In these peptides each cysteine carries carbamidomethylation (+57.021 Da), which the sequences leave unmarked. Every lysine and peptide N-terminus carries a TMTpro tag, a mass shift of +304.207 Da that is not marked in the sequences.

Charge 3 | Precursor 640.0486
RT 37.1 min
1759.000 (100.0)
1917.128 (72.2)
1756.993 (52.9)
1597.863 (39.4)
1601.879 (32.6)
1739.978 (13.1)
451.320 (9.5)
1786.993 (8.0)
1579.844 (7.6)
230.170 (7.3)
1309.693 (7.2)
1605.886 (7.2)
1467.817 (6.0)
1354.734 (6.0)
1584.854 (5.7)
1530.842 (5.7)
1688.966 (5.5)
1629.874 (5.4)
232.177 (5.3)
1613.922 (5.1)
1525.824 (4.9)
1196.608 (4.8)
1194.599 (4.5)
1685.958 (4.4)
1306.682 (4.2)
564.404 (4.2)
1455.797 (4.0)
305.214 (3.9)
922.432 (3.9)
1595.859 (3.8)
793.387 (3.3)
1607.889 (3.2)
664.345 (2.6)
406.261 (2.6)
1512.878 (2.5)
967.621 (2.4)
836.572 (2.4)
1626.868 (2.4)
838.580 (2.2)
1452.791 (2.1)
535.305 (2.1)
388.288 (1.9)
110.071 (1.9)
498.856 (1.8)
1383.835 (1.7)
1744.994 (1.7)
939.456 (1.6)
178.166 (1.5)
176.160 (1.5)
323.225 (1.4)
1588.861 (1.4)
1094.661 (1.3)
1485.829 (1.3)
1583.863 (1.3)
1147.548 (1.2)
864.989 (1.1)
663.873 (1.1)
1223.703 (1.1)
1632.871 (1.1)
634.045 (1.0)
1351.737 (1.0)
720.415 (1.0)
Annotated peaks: 305.214 -> tag ion, 406.261 -> b1, 451.320 -> y1, 498.856 -> y3(2+), 535.305 -> b2, 564.404 -> y2, 634.045 -> precursor-18(3+), 664.345 -> b3, 793.387 -> b4, 922.432 -> b5, 1354.734 -> b6, 1383.835 -> y6, 1467.817 -> b7, 1512.878 -> y7
Best hit: TEEEEKIK
Reliability: probable, 90%
Competing matches: -
Calculated monoisotopic mass: 1917.1240 Da
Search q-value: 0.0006
Protein's organism: Rattus norvegicus

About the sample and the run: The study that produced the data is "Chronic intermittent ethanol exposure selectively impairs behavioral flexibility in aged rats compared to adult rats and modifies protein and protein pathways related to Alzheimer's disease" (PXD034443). This one is from Rattus norvegicus. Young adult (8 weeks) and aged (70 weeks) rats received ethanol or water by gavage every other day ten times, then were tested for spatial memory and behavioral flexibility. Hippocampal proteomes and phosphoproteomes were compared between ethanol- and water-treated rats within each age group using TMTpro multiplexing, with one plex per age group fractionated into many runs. Protein digestion was performed with trypsin. Measured on Q Exactive HF.